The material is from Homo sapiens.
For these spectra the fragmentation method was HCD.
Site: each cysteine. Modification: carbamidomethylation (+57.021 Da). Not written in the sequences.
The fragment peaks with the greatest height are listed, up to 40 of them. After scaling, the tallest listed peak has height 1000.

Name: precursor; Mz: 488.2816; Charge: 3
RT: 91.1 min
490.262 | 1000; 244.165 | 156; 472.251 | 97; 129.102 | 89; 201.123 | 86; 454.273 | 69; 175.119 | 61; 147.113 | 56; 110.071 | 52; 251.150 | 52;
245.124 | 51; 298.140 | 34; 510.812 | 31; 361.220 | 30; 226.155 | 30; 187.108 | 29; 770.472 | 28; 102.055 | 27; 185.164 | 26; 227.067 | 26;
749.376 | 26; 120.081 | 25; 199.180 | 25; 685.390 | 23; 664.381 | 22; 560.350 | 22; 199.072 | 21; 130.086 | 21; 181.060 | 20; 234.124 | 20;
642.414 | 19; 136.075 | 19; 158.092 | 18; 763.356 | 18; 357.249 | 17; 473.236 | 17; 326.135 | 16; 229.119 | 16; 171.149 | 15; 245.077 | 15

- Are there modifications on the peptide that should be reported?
  No, there is none to report.

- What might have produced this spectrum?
  EDVVLHQATILPK (confident, 99%)

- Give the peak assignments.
  102.06 a1 | 110.07 imm(H) | 129.10 y1-H2O | 130.09 y1-NH3 | 147.11 y1 | 226.16 y2-H2O | 227.07 b2-H2O | 244.17 y2 | 245.08 b2 | 326.14 b3-H2O | 357.25 y3 | 454.27 y8^2 | 510.81 y9^2 | 560.35 y10^2 | 642.41 y6 | 770.47 y7